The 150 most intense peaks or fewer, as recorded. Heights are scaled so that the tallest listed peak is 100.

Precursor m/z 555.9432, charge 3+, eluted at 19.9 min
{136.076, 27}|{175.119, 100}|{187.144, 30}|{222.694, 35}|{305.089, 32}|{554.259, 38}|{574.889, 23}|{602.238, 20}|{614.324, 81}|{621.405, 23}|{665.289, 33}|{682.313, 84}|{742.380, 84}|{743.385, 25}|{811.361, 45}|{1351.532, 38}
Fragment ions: 136.076: Y immonium, 175.119: y1, 187.144: a2, 554.259: y4, 614.324: b5, 665.289: y5-NH3, 682.313: y5, 742.380: b6, 743.385: b6 13C, 811.361: y6
Peptide call: TLRQDQLEQSYER - 0.99
Mods: none; Calculated mass: 1664.8118 Da; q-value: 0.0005; From protein: SH3 domain-containing protein (SMACR_07376, A0A8S8ZRZ9); Protein positions: 1014-1026; Species: Sordaria macrospora; Observed mass: 1664.808 Da

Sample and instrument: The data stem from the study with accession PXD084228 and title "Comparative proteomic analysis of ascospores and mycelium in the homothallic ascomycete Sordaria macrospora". The specimen is from Sordaria macrospora. Sample details: genotype: wild type; medium: SWG medium. Protease used: trypsin. Instrument: Q Exactive HF (fragmentation by HCD).